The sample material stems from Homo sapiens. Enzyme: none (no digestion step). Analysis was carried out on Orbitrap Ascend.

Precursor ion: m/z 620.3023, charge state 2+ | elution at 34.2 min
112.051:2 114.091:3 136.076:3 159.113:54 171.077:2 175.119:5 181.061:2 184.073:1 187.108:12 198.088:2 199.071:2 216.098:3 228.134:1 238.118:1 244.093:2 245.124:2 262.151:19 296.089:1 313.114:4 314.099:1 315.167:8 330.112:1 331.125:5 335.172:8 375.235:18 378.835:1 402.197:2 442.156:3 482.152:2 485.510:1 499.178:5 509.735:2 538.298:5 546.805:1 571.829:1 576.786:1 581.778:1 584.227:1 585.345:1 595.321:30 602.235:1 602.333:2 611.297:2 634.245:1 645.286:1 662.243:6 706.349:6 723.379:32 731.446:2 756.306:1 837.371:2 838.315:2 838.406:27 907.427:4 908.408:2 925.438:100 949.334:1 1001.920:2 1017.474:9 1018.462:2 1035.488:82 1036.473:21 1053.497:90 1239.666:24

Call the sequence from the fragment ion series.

The neutral mass calculated from the precursor m/z 620.3023 and charge 2+ is 1238.590 Da.

y series, C-terminal residue first, counted from water plus a proton (19.018):
y1 175.119: +156.101 = R
y2 262.151: +87.032 = S
y3 375.235: +113.084 = L/I
y4 538.298: +163.063 = Y
y5 595.321: +57.023 = G
y6 723.379: +128.058 = Q
y7 838.406: +115.027 = D
y8 925.438: +87.032 = S
y9 1053.497: +128.059 = Q
What remains between the final y ion and the whole peptide (MH+)? 186.10 = perhaps S + V (order unknown)

b series, N-terminal end first, starting from the mass of a proton (1.007):
b2 187.108: +186.101 = perhaps S + V (order unknown)
b3 315.167: +128.059 = Q
b4 402.197: +87.030 = S
b6 645.286: +243.089 = perhaps D + Q, or E + N, or G + W (order unknown)

From these steps alone: (186.101 Da)QSDQGYLSR. L is written for L/I.

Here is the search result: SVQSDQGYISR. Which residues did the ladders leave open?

186.101: SV, 186.100 by calculation
Total: 1238.589 Da calculated, 1238.590 Da from the precursor.

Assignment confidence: very strong
Fragment ions:
- y1+, 175.119
- y2+, 262.151
- y3+, 375.235
- y4+, 538.298
- y5+, 595.321
- y6+, 723.379
- y7+, 838.406
- y8+, 925.438
- y9+, 1053.497
- y10++, 576.786
- b2+, 187.108
- b3+, 315.167
- b4+, 402.197
- b6+, 645.286
- y2-NH3+, 245.124
- y6-NH3+, 706.349
- y8-H2O+, 907.427
- y8-NH3+, 908.408
- y9-H2O+, 1035.488
- y9-NH3+, 1036.473
- a2+, 159.113
- precursor-H2O++, 611.297
- int QS-H2O, 198.088
- int QS, 216.098
- int VQ, 228.134
- int DQ, 244.093
- int QSD-H2O, 313.114
- int QSD, 331.125
- immonium Y, 136.076